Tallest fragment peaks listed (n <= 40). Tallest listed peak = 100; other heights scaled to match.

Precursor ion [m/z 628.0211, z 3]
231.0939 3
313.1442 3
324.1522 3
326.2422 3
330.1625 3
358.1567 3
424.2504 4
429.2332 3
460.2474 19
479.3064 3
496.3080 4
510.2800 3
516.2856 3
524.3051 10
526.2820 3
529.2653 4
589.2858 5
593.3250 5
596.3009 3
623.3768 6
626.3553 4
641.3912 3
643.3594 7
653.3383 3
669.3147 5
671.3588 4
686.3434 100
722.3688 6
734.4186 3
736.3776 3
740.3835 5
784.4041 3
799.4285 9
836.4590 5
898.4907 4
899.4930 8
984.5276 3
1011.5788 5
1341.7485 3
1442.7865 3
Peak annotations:
| m/z | ion |
|---|---|
| 460.2474 | y4 |
| 589.2858 | y5 |
| 686.3434 | y6 |
| 799.4285 | y7 |
| 898.4907 | y8 |
| 1011.5788 | y9 |
| 671.3588 | b6 |
| 669.3147 | y6-NH3 |
| 524.3051 | b5-H2O |
| 653.3383 | b6-H2O |
| 740.3835 | b7-H2O |
| 643.3594 | a6 |
| 326.2422 | int LLV |
| 330.1625 | int VTE |
| 429.2332 | int DIVT |
Putative peptide: IDIVTESLLVLPEGVER (90%)
Formula: C84H144N20O28; Calculated mass: 1881.0459 Da; Precursor error: -2.3 ppm; Share of listed intensity explained: 67%; Cleavages seen: 7 of 16; Neutral mass: 1881.041 Da; Residues the ladder does not order: I1-E6, S7-L8, G14-R17

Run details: The digesting enzyme was trypsin. Spectra were acquired on timsTOF Pro.